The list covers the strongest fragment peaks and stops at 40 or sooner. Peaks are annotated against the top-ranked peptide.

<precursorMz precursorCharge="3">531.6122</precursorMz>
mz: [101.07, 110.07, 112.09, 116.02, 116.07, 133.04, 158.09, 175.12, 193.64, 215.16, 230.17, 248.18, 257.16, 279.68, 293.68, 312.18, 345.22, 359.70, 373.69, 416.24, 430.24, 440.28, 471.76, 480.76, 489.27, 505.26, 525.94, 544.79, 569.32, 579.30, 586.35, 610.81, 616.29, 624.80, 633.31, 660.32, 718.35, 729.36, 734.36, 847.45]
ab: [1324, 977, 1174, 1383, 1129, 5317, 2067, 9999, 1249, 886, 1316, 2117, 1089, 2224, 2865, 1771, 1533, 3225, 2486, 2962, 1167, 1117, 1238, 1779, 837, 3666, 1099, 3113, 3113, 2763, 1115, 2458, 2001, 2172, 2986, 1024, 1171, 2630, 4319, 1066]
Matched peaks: 175.12 y(1)+ +R, 345.22 y(3)+ +AV, 505.26 y(4)+ +C[Carbamidomethyl], 633.31 y(5)+ +Q, 734.36 y(6)+ +T, 847.45 y(7)+ +L, 193.64 b(1)++ +[TMT6plex]-R, 586.35 b(3)+ +AE, 293.68 b(3)++, 373.69 b(4)++ +C[Carbamidomethyl], 430.24 b(5)++ +L, 480.76 b(6)++ +T, 544.79 b(7)++ +Q, 624.80 b(8)++ +C[Carbamidomethyl], 660.32 b(9)++ +A, 158.09 y(1)-NH3+, 257.16 y(2)-NH3+, 616.29 y(5)-NH3+, 440.28 b(2)-NH3+, 569.32 b(3)-NH3+, 729.36 b(4)-NH3+, 471.76 b(6)-H2O++, 525.94 p-NH3+++, 101.07 immonium Q, 112.09 immonium R-NH3, 133.04 immonium C(cam), 230.17 intact tag
Best hit: [TMT6plex]-RAEC[Carbamidomethyl]LTQC[Carbamidomethyl]AVR
Match confidence: 0.99
Modified residues: a TMT 6/10/11-plex tag on the N-terminus, carbamidomethylation on C4 and carbamidomethylation on C8 | Error: +1.4 ppm | Backbone bonds with an ion: 9 of 10 | Taxon: Mus musculus | Observed mass: 1591.815 Da | Order not fixed by the main ion series: A2-E3

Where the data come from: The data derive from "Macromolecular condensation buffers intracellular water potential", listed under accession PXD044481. The sample originates from Mus musculus. Conditions of this sample: material: primary lung fibroblasts; tmt channels: control, hypoosmotic, hyperosmotic, low temperature, high temperature (duplicates) mixed in one run. Peptides were produced with trypsin as the protease. Peptides were fragmented with HCD and the spectra were recorded on Q Exactive.